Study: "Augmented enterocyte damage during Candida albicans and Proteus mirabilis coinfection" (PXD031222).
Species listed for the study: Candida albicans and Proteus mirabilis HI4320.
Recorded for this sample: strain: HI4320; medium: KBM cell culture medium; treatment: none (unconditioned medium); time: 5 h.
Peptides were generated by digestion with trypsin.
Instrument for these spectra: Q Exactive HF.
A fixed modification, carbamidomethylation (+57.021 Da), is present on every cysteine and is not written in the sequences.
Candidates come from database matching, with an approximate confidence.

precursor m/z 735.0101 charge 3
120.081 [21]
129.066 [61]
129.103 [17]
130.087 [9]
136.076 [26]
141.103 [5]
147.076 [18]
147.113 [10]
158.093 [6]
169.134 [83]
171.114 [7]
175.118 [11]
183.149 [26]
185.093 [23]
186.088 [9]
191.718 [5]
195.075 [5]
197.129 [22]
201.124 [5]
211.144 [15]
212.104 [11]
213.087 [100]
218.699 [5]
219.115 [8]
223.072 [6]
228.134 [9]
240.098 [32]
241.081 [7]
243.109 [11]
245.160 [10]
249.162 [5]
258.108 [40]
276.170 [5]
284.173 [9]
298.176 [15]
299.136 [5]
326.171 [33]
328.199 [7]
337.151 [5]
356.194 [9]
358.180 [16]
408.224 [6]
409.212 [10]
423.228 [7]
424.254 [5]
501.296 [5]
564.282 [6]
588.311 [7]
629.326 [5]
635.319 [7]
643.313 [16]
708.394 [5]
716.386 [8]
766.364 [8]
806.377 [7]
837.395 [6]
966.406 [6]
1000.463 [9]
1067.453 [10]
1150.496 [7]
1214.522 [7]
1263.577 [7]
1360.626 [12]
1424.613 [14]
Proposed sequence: EQPVPDIPIM[+15.9949]TCYGSNTHK (probable, 90%)
PTMs: oxidation on M10
Chemical formula: C94H147N25O32S2
Monoisotopic mass: 2202.0085 Da
Mass error: -0.0 ppm
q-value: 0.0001
Taxon: Proteus mirabilis
Residues whose order the peaks leave open: E1-Q2, P3-I7, P8-M10, G14-T17
Annotated peaks:
258.108,b2
326.171,internal-PDI
240.098,b2-H2O
136.076,imm Y
129.103,y1-H2O
643.313,y6
358.180,internal-PIM[+15.9949]
1424.613,y12
1360.626,y12-CH4SO
1067.453,y9
147.113,y1
284.173,y2
130.087,y1-NH3
1150.496,y10-CH4SO
806.377,y7
1263.577,y11-CH4SO
241.081,b2-NH3
966.406,y8
337.151,b3-H2O
Likely also present: LGGQIYAMAGMQTK (2+), giving b2 171.114, b3 228.134, b4 356.194, y5 564.282, y6 635.319, y8 837.395